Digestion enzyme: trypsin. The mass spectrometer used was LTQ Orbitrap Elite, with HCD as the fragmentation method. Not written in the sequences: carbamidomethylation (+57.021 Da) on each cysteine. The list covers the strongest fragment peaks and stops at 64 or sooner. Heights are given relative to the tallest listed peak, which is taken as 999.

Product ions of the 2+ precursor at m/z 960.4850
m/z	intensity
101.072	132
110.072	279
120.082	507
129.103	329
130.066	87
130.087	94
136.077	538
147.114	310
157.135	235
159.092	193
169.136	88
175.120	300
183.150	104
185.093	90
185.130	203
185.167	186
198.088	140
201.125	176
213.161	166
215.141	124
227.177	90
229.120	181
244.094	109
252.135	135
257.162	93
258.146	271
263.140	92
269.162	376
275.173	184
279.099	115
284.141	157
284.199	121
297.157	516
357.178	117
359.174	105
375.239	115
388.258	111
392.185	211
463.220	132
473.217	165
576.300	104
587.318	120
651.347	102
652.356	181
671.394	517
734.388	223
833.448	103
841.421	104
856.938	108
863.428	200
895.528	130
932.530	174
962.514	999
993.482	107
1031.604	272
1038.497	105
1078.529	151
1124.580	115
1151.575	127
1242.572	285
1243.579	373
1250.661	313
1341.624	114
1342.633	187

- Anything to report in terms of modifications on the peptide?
  No modifications to list.

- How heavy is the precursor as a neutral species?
  Mass (neutral) 1918.955 Da, computed as (m/z − 1.00728) × 2.

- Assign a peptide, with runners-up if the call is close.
  DLTEDDTVVVVFPDSIR
Assignment confidence: firm

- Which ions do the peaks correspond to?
  120.082 -> imm(F) | 175.120 -> y1 | 1031.604 -> y9 | 734.388 -> y6 | 229.120 -> b2 | 201.125 -> a2 | 932.530 -> y8 | 587.318 -> y5 | 375.239 -> y3 | 833.448 -> y7

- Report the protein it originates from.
  Cystathionine beta-synthase (CYS4, Q59T95), residues 296 to 312.

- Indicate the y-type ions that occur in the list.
  y1, y3, y5, y6, y7, y8 and y9.

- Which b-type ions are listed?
  b2.

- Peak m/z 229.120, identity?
  The peak at m/z 229.120 belongs to b2, i.e. the first 2 residues (DL), charge 1+.